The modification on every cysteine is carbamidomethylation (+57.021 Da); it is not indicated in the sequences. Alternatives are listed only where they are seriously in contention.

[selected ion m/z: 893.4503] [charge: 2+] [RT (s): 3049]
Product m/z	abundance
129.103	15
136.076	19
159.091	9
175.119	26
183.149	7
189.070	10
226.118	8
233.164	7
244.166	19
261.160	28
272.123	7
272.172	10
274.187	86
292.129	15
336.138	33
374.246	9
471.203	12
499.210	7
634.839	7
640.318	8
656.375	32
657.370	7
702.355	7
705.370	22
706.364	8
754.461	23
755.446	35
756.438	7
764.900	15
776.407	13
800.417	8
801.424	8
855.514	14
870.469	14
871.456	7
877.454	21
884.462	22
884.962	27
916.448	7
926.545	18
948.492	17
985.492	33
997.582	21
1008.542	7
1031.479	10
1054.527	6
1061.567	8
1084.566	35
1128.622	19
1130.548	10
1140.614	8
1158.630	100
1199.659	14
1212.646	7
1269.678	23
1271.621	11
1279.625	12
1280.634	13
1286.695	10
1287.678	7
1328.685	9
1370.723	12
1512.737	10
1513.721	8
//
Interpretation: WAGTTGKVDDVPVADVR, probability 90%
PTMs: none
Error: -11.0 ppm
Explained intensity: 41%
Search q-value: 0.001
Source protein: ATP synthase subunit alpha (atpA, Q0RDB2)
Organism: Frankia alni
Cleavage: one end was not made by the enzyme
Interpreted peaks:
mz,ion
274.187,y2
1084.566,y10
755.446,y7
985.492,y9
656.375,y6
884.962,p-H2O++ 13C
175.119,y1
1269.678,y12
884.462,p-H2O++
764.900,y15++
870.469,y8
1370.723,y13
1031.479,b10
1130.548,b11
1512.737,b15
159.091,imm. W
801.424,b8
800.417,y16++
1212.646,y11
916.448,b9
702.355,b7

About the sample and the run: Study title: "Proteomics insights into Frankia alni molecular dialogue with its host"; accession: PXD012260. The sample derives from Frankia alni ACN14a. Experimental condition: strain: ACN14a. Digestion was done with trypsin. For these measurements the instrument was Q Exactive.